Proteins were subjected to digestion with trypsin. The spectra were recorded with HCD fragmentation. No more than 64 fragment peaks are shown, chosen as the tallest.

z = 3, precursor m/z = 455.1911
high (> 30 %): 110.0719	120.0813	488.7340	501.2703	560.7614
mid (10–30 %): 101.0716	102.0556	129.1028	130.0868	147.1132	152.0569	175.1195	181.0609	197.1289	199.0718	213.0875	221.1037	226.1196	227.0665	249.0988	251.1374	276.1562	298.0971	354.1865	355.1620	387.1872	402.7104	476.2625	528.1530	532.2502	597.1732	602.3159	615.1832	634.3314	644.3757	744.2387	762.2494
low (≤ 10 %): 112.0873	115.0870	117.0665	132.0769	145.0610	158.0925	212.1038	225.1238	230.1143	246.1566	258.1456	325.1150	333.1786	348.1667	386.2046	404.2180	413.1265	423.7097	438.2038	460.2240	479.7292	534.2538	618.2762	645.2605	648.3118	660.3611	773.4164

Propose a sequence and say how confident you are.
HC(+57.02)DDSFTPQEK
How sure: near certain
Close rivals: none found

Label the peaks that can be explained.
147.1132: y1
276.1562: y2
404.2180: y3
501.2703: y4
251.1374: y4 2+
602.3159: y5
298.0971: b2
413.1265: b3
528.1530: b4
615.1832: b5
762.2494: b6
129.1028: y1-H2O
130.0868: y1-NH3
258.1456: y2-H2O
386.2046: y3-H2O
387.1872: y3-NH3
597.1732: b5-H2O
744.2387: b6-H2O
226.1196: internal-PQ
355.1620: internal-PQE
101.0716: imm Q
102.0556: imm E
110.0719: imm H
120.0813: imm F

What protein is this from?
Oxygen-dependent coproporphyrinogen-III oxidase, mitochondrial (CPOX, P36551), residues 372 to 382.